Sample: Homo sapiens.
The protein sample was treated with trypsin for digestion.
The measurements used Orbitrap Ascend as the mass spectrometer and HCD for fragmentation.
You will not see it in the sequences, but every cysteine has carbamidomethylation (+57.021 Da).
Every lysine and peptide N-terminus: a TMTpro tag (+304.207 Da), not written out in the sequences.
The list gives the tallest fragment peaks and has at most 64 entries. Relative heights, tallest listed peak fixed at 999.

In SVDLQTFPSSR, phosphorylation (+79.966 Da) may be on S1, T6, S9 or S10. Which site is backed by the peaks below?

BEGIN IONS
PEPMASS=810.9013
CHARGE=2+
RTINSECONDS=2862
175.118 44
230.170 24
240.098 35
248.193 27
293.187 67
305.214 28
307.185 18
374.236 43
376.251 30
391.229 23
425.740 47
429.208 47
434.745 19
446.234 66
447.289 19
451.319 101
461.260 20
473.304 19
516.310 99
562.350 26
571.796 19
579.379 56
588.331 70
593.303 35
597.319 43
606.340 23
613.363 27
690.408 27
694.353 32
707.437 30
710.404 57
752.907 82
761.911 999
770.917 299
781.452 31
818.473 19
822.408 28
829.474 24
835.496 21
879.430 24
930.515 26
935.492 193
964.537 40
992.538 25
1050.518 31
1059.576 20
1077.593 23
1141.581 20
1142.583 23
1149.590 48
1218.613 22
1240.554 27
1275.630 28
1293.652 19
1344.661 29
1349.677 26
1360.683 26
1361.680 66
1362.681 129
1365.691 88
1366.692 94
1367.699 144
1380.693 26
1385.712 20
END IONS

The modification lies on S1, hence S(ph)VDLQTFPSSR. Take y6 at 694.353, y8 at 935.492 and y10 at 1149.590: this evidence fits S1 and not T6. The signal assigned to y4 at 446.234, y8 at 935.492 and y10 at 1149.590 is compatible with S1 and not with S9. ion(s): y4 at 446.234, y8 at 935.492 and y10 at 1149.590 | fits: S1 | does not fit: S10.

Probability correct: 99%
Fragment matches: 175.12 y1; 446.23 y4; 593.30 y5; 694.35 y6; 822.41 y7; 935.49 y8; 1050.52 y9; 1149.59 y10; 429.21 y4-NH3; 473.30 b2-H3PO4; 588.33 b3-H3PO4; 829.47 b5-H3PO4; 930.52 b6-H3PO4; 1077.59 b7-H3PO4; 761.91 p-H3PO4 2+; 305.21 intact tag